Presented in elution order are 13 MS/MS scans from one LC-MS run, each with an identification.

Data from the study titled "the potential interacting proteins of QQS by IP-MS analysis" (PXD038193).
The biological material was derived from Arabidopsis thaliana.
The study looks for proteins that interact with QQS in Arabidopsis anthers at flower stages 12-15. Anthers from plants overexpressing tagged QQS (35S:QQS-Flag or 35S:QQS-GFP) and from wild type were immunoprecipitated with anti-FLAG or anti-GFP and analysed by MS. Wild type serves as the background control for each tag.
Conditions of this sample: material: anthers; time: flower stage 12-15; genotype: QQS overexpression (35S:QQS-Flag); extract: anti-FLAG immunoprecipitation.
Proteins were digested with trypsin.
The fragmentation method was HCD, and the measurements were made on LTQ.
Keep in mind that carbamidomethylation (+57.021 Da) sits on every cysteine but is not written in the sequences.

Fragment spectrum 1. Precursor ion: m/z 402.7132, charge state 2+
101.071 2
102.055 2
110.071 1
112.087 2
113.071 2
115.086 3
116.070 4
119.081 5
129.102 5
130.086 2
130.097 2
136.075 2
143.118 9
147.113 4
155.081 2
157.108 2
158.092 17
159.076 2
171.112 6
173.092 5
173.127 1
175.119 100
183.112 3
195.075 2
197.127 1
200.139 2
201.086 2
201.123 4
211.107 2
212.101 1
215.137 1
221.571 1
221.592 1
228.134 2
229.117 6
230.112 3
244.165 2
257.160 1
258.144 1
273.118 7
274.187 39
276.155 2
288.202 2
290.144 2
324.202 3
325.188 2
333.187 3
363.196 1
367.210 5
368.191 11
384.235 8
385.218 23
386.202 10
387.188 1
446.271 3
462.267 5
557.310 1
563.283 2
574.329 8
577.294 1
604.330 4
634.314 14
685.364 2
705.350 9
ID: VAGDVSTR
Certainty: 0.99
Modified residues: none | Calculated mass: 803.4137 Da | Backbone bonds with an ion: 6 of 7 | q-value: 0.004
Annotated peaks: 112.09 is R-NH3 immonium; 143.12 is a2; 157.11 is y1-H2O; 158.09 is y1-NH3; 171.11 is b2; 175.12 is y1; 200.14 is a3; 228.13 is b3; 363.20 is y3; 462.27 is y4; 577.29 is y5; 634.31 is y6; 705.35 is y7

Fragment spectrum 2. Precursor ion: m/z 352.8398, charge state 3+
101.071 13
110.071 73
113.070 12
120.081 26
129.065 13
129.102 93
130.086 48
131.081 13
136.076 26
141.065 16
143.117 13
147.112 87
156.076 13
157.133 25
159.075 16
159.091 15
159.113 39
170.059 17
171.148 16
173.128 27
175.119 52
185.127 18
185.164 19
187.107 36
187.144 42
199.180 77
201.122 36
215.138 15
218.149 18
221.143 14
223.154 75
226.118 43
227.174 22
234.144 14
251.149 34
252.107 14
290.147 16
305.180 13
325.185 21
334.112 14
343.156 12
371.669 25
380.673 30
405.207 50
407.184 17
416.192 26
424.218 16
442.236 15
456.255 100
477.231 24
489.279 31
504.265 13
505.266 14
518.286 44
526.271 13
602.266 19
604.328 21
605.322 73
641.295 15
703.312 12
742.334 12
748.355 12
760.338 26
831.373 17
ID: LGGSTDVHDR
Certainty: 0.90
Modified residues: none | Calculated mass: 1055.4996 Da | Backbone bonds with an ion: 5 of 9 | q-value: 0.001
Annotated peaks: 110.07 is H immonium; 143.12 is a2; 175.12 is y1; 290.15 is y2; 526.27 is y4; 641.30 is y5; 742.33 is y6

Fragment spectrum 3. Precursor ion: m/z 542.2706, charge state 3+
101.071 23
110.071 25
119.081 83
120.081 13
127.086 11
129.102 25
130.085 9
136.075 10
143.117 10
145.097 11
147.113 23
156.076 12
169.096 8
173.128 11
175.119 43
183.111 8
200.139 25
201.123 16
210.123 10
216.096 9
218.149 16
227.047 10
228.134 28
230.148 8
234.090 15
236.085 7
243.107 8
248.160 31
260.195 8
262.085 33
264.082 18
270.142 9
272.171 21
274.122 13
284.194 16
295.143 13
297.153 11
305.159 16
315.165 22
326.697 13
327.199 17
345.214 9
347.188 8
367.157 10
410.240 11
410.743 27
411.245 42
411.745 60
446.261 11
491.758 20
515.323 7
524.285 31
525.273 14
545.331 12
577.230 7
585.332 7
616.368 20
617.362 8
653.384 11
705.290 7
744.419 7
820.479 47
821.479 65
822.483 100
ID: EQHEAQASQAVVEAK
Certainty: 0.90
Modified residues: none | Calculated mass: 1623.7853 Da | Backbone bonds with an ion: 7 of 14 | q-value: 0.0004
Annotated peaks: 101.07 is Q immonium; 110.07 is H immonium; 129.10 is y1-H2O; 130.09 is y1-NH3; 147.11 is y1; 200.14 is y2-H2O; 201.12 is y2-NH3; 218.15 is y2; 347.19 is y3; 446.26 is y4; 545.33 is y5; 577.23 is b5-H2O; 616.37 is y6; 705.29 is b6-H2O; 744.42 is y7

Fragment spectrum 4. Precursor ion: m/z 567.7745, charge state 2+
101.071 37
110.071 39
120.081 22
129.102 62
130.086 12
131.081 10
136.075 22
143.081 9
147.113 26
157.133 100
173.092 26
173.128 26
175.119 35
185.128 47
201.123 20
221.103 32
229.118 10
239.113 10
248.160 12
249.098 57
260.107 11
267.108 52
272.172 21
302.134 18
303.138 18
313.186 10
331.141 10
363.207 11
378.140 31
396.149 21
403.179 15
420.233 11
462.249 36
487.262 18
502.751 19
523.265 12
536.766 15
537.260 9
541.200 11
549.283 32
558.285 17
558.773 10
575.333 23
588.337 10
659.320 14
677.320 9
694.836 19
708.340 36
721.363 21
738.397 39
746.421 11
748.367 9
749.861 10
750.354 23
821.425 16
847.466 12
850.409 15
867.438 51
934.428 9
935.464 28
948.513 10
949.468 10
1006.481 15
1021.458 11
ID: EHEYIGMVR as its M+1 isotope
Certainty: 0.90
Modified residues: none | Calculated mass: 1132.5335 Da | Backbone bonds with an ion: 6 of 8
Annotated peaks: 110.07 is H immonium; 136.08 is Y immonium; 175.12 is y1; 239.11 is a2; 249.10 is b2-H2O; 267.11 is b2; 378.14 is b3-H2O; 396.15 is b3; 462.25 is y4; 502.75 is y8++; 541.20 is b4-H2O; 575.33 is y5; 721.36 is y6-NH3; 738.40 is y6; 850.41 is y7-NH3; 867.44 is y7
Probable co-eluting peptide: ALQAGTSHNLGQNFSR [z=3] - 185.13 is b2; 313.19 is b3; 523.27 is y4; 708.34 is y6; 821.43 is y7; 935.46 is y8

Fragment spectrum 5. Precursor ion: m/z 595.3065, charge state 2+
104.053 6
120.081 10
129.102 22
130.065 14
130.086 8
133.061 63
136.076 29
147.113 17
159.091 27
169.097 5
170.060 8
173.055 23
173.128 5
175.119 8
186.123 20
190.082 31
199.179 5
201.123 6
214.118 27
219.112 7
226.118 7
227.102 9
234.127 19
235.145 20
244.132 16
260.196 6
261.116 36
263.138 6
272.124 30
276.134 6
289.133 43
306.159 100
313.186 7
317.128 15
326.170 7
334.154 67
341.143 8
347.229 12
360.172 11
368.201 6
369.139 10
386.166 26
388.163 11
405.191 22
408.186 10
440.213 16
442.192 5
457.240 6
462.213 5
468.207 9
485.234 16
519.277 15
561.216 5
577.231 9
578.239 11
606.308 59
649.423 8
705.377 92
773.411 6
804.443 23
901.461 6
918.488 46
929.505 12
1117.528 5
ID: DGVNVVSGDSIK
Certainty: 0.99
Modified residues: none | Calculated mass: 1188.5986 Da | Backbone bonds with an ion: 9 of 11 | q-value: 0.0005
Annotated peaks: 129.10 is y1-H2O; 130.09 is y1-NH3; 147.11 is y1; 173.06 is b2; 244.13 is a3; 260.20 is y2; 272.12 is b3; 313.19 is VNV internal; 347.23 is y3; 369.14 is b4-NH3; 386.17 is b4; 457.24 is a5; 468.21 is b5-NH3; 485.23 is b5; 519.28 is y5; 606.31 is y6; 705.38 is y7; 804.44 is y8; 901.46 is y9-NH3; 918.49 is y9

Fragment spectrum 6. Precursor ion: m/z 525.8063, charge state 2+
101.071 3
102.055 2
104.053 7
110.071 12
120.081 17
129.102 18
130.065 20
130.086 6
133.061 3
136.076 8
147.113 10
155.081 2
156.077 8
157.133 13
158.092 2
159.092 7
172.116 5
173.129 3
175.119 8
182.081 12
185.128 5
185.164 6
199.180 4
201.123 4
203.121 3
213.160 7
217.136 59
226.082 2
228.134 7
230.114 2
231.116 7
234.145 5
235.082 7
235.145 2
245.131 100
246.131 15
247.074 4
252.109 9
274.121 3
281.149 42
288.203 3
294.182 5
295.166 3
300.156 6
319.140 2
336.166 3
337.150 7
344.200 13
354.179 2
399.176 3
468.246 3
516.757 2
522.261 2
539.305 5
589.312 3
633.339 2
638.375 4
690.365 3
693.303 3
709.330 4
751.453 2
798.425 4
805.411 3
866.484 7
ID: ALDIHNVLR
Certainty: 0.90
Modified residues: none | Calculated mass: 1049.5982 Da | Backbone bonds with an ion: 5 of 8 | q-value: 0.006
Annotated peaks: 110.07 is H immonium; 157.13 is a2; 158.09 is y1-NH3; 175.12 is y1; 185.13 is b2; 288.20 is y2; 300.16 is b3; 638.38 is y5; 751.45 is y6; 866.48 is y7

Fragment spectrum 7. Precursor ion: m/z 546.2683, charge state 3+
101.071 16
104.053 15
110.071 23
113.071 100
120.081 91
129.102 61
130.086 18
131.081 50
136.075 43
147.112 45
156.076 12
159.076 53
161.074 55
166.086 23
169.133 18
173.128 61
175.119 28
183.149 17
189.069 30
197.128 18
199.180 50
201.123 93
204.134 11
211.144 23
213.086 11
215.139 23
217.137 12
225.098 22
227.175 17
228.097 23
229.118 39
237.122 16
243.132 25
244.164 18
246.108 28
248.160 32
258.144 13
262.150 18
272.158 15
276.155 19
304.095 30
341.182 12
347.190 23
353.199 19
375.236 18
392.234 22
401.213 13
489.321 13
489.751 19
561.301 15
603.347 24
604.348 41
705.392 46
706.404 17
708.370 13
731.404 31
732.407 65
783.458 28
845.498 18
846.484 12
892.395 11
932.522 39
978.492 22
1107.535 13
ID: GMDIIETGDPDAFKK
Certainty: 0.90
Modified residues: none | Calculated mass: 1635.7814 Da | Backbone bonds with an ion: 6 of 14 | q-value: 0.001
Annotated peaks: 104.05 is M immonium; 120.08 is F immonium; 129.10 is y1-H2O; 130.09 is y1-NH3; 147.11 is y1; 161.07 is a2; 189.07 is b2; 304.10 is b3; 353.20 is y6++; 489.75 is y9++; 705.39 is y6; 978.49 is y9; 1107.54 is y10

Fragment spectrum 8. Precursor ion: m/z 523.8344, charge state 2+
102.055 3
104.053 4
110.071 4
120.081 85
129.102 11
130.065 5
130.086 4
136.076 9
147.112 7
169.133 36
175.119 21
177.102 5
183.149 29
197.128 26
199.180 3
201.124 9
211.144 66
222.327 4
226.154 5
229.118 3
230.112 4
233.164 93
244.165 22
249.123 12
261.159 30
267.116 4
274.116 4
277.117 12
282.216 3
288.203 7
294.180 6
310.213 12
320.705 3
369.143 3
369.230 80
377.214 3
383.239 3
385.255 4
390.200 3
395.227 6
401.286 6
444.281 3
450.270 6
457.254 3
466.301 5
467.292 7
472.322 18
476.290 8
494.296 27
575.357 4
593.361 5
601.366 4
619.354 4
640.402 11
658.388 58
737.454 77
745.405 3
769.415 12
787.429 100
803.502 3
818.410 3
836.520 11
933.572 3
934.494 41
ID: LPVPPVTVPK
Certainty: 0.99
Modified residues: none | Calculated mass: 1045.6536 Da | Backbone bonds with an ion: 7 of 9 | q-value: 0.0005
Annotated peaks: 129.10 is y1-H2O; 130.09 is y1-NH3; 147.11 is y1; 183.15 is a2; 211.14 is b2; 226.15 is y2-H2O; 244.17 is y2; 282.22 is a3; 294.18 is PVP internal; 310.21 is b3; 320.71 is y6++; 369.23 is y7++; 395.23 is PPVT internal; 444.28 is y4; 467.29 is y9++; 494.30 is PPVTV internal; 640.40 is y6; 737.45 is y7; 803.50 is b8; 836.52 is y8; 933.57 is y9

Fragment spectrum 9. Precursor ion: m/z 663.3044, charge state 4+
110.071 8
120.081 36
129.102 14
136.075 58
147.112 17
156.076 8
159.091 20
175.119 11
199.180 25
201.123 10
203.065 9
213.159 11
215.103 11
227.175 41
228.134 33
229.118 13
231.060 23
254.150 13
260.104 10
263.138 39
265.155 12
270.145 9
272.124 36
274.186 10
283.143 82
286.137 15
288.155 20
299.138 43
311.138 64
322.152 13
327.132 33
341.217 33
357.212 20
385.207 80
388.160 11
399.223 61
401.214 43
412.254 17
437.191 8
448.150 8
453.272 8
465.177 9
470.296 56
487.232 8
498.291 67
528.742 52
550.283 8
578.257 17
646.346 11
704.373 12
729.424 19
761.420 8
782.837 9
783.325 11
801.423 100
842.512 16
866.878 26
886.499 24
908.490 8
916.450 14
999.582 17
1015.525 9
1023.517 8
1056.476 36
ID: WYDLLLNPANDDHPSHDVSEGQK
Certainty: 0.90
Modified residues: none | Calculated mass: 2649.2096 Da | Backbone bonds with an ion: 6 of 22 | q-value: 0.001
Annotated peaks: 110.07 is H immonium; 129.10 is y1-H2O; 136.08 is Y immonium; 147.11 is y1; 159.09 is W immonium; 322.15 is a2; 465.18 is b3; 578.26 is b4; 782.84 is y14++; 866.88 is y16++; 1015.53 is b8

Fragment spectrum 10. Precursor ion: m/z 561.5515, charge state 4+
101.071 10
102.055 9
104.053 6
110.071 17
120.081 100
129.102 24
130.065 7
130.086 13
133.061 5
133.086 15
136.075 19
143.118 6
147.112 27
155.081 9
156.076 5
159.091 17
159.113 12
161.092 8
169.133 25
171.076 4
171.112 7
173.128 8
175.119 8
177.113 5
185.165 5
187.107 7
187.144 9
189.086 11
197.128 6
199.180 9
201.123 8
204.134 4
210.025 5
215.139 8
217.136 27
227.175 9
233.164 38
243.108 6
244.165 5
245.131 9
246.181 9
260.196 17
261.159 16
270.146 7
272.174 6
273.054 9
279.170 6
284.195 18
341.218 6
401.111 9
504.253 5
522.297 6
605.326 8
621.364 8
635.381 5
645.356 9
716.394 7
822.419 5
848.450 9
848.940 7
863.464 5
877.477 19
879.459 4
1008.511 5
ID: FLTSVSTSVHHALFAGDNVIK
Certainty: 0.90
Modified residues: none | Calculated mass: 2242.1746 Da | Backbone bonds with an ion: 7 of 20 | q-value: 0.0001
Annotated peaks: 110.07 is H immonium; 120.08 is F immonium; 129.10 is y1-H2O; 130.09 is y1-NH3; 147.11 is y1; 233.16 is a2; 260.20 is y2; 261.16 is b2; 645.36 is y6; 716.39 is y7; 848.45 is y16++; 863.46 is y8

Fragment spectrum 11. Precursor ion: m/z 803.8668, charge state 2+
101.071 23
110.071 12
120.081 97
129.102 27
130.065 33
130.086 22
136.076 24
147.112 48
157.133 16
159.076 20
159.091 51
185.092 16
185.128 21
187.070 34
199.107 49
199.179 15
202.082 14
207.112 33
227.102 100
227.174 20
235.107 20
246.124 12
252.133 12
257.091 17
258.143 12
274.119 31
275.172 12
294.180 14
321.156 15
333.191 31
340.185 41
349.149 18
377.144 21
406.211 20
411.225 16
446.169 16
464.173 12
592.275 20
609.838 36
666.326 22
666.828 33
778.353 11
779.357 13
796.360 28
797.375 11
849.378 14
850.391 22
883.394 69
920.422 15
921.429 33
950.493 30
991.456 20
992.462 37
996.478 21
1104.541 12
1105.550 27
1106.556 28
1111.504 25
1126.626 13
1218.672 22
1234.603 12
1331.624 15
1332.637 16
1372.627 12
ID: FSGGFDISGFGEMQK
Certainty: 0.99
Modified residues: none | Calculated mass: 1605.7133 Da | Backbone bonds with an ion: 10 of 14 | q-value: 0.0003
Annotated peaks: 101.07 is Q immonium; 120.08 is F immonium; 129.10 is y1-H2O; 130.09 is y1-NH3; 147.11 is y1; 202.08 is SGG internal; 207.11 is a2; 235.11 is b2; 258.14 is y2-NH3; 274.12 is b3-H2O; 275.17 is y2; 321.16 is a4; 349.15 is b4; 377.14 is GGFD internal; 406.21 is y3; 446.17 is GEMQ internal; 592.28 is y5; 778.35 is y7-H2O; 796.36 is y7; 883.39 is y8; 996.48 is y9; 1111.50 is y10; 1372.63 is y13

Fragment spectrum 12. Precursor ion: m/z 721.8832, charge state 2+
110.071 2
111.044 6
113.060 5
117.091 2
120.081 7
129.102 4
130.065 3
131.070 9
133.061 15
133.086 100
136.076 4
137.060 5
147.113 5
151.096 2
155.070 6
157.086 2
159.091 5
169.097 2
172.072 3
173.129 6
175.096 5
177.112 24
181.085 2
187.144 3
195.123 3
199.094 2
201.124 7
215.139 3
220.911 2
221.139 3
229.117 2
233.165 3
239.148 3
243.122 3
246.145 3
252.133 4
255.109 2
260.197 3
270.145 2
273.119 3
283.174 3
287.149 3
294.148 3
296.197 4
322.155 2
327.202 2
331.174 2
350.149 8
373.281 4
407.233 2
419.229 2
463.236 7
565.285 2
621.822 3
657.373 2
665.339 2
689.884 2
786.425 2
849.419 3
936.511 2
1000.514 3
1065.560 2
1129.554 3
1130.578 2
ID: LSIEDVEHLLM(+15.99)K
Certainty: 0.90
Modified residues: oxidation on M11 | Calculated mass: 1441.7487 Da | Backbone bonds with an ion: 9 of 11 | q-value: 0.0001
Annotated peaks: 110.07 is H immonium; 129.10 is y1-H2O; 147.11 is y1; 173.13 is a2; 201.12 is b2; 294.15 is y2; 296.20 is b3-H2O; 407.23 is y3; 565.29 is y9++; 621.82 is y10++; 657.37 is y5; 665.34 is y11++; 689.88 is p-CH4SO++; 786.43 is y6; 936.51 is y8-CH4SO; 1000.51 is y8; 1065.56 is y9-CH4SO; 1129.55 is y9

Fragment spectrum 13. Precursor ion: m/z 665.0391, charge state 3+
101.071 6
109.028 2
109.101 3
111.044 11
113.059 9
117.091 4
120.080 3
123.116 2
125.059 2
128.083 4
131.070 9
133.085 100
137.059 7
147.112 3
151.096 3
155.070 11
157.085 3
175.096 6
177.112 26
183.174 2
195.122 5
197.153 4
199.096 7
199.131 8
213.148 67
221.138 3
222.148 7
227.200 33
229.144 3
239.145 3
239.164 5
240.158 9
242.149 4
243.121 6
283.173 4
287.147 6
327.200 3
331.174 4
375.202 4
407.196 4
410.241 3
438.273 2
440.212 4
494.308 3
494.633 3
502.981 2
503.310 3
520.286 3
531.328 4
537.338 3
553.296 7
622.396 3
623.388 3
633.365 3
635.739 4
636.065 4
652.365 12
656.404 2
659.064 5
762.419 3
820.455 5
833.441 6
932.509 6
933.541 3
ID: DPQVLVPALQVAEILMEK
Certainty: 0.90
Modified residues: none | Calculated mass: 1992.0965 Da | Backbone bonds with an ion: 11 of 17 | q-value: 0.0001
Annotated peaks: 101.07 is Q immonium; 147.11 is y1; 407.20 is y3; 440.21 is b4; 520.29 is y4; 553.30 is b5; 633.37 is y5; 652.37 is b6; 820.46 is b8; 833.44 is y7; 932.51 is y8; 933.54 is b9